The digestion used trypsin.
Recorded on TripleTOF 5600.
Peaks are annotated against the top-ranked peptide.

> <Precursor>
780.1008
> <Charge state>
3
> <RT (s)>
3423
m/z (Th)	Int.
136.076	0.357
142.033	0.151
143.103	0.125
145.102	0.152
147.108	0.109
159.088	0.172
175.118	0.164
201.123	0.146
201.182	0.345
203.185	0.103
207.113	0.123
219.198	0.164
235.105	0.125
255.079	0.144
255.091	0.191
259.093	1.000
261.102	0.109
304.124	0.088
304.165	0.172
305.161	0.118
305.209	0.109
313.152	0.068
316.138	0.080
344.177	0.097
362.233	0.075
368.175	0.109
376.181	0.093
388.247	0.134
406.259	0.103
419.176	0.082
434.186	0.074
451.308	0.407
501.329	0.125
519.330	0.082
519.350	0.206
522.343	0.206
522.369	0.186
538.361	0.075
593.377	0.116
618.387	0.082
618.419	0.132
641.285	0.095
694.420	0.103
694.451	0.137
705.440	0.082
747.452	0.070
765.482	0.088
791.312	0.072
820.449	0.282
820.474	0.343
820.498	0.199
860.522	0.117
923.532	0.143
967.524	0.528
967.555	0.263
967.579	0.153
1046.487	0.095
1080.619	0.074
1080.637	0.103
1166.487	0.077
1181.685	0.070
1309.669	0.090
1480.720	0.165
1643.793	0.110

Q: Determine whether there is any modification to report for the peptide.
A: Affirmative: an iTRAQ 8-plex tag on the N-terminus and an iTRAQ 8-plex tag on K17.

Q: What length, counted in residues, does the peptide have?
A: It has 17 residues.

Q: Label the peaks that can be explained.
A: y2 +AK[iTRAQ8plex] = 522.37, y4 +TA = 694.45, y5 +A = 765.48, y7 +SA = 923.53, b1 +[iTRAQ8plex]-T = 406.26, b2 +I = 519.35, b3 +V = 618.42, b4 +S = 705.44, b5 +D = 820.47, b6 +F = 967.56, b7 +I = 1080.62, b8 +T = 1181.69, y5-H2O = 747.45, b2-H2O = 501.33

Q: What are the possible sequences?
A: [iTRAQ8plex]-TIVSDFITSFSAATAAK[iTRAQ8plex]
Match confidence: high, 99%
Close rivals: n/a

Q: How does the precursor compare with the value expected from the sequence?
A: Since the calculated m/z is 780.1087, the error works out to -10.1 ppm.

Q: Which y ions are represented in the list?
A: y2, y4, y5 and y7.